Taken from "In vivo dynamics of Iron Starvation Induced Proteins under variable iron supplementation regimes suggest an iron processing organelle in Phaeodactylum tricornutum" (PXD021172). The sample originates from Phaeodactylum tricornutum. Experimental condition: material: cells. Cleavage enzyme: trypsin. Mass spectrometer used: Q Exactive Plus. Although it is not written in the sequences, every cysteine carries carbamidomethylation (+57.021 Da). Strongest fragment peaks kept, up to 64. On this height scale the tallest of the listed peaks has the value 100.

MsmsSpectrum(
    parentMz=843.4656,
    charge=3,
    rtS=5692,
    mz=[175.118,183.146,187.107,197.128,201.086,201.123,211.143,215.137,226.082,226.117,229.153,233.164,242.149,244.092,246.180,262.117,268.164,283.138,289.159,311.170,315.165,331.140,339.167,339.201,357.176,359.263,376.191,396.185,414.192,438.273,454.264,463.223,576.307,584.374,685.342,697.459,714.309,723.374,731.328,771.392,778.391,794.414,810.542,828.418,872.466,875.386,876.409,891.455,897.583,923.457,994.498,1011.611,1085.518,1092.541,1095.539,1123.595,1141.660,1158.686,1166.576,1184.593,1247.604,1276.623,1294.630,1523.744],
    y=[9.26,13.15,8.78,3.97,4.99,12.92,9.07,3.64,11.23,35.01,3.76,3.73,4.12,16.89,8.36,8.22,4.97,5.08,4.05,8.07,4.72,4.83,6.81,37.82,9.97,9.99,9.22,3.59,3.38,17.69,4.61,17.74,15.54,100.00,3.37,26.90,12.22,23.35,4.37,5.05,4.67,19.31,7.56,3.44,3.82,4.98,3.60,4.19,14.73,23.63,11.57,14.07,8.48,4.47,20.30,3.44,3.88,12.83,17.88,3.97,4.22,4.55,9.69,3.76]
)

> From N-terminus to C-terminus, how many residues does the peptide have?
Its length is 24 residues.

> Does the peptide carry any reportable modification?
No.

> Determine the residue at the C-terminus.
Lysine, K.

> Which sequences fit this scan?
ENLGPGYSGPLVSVFNSIIPQIVK
Confidence in the match: very strong

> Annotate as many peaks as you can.
internal-VS = 187.107; internal-SI = 201.123; internal-PL = 211.143; b2-H2O+ = 226.082; internal-PQ = 226.117; y2-NH3+ = 229.153; internal-QI = 242.149; b2+ = 244.092; y2+ = 246.180; internal-FN = 262.117; internal-LGP = 268.164; internal-NSI = 315.165; b3-H2O+ = 339.167; internal-IPQ = 339.201; b3+ = 357.176; y3+ = 359.263; b4-H2O+ = 396.185; b4+ = 414.192; internal-PQIV = 438.273; y5+ = 584.374; y6+ = 697.459; b7-NH3+ = 714.309; b7+ = 731.328; y7+ = 810.542; b9+ = 875.386; y8+ = 897.583; y9+ = 1011.611; b11+ = 1085.518; y10-NH3+ = 1141.660; y10+ = 1158.686; b12-H2O+ = 1166.576; b12+ = 1184.593

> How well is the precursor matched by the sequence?
Calc. m/z 843.4635, error +2.5 ppm.

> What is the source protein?
CSC1/OSCA1-like cytosolic domain-containing protein (PHATRDRAFT_43746, B7FTB6), residues 505 to 528.

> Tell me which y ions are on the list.
y2, y3, y5, y6, y7, y8, y9 and y10.

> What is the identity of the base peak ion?
m/z 584.374 is labelled y5+, which refers to the last 5 residues (PQIVK), charge 1+.